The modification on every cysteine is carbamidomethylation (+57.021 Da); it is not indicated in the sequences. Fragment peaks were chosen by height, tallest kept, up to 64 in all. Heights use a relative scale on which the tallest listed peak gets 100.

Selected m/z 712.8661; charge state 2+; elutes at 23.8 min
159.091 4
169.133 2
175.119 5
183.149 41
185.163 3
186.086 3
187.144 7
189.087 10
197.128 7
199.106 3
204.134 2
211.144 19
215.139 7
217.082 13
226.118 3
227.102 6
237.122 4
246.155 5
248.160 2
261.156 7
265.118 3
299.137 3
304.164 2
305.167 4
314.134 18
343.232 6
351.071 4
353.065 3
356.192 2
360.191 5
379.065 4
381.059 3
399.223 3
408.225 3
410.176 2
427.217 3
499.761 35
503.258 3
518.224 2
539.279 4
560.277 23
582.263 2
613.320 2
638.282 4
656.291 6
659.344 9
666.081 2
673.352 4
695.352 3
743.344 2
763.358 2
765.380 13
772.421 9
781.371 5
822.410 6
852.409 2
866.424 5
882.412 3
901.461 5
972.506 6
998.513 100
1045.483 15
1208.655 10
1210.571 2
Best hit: SEPIPEVNSEPVK
Estimated confidence: near certain, 99%
Other candidates: none
Mods: none
Molecular formula: C62H101N15O23
Theoretical neutral mass: 1423.7195 Da
Mass error: -1.3 ppm
Matched intensity: 60%
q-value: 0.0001
Precursor neutral mass: 1423.718 Da
Order not shown by the fragments: S1-E2, S9-E10, P11-K13
Ions assigned: y9 at 998.513 | internal PI-CO at 183.149 | y9^2 at 499.761 | internal PI at 211.144 | b3 at 314.134 | b2 at 217.082 | y11 at 1208.655 | a2 at 189.087 | y7 at 772.421 | internal PV at 197.128 | internal EP at 227.102 | y3 at 343.232 | internal PEVNSE at 656.291 | b8 at 866.424 | y8 at 901.461 | y6 at 673.352 | a4 at 399.223 | internal EP-CO at 199.106 | b4 at 427.217 | internal PV-CO at 169.133

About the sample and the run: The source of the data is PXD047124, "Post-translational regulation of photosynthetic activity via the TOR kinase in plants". Species of origin: Nicotiana benthamiana. Protease: trypsin. Peptides were fragmented with HCD and the spectra were recorded on Q Exactive.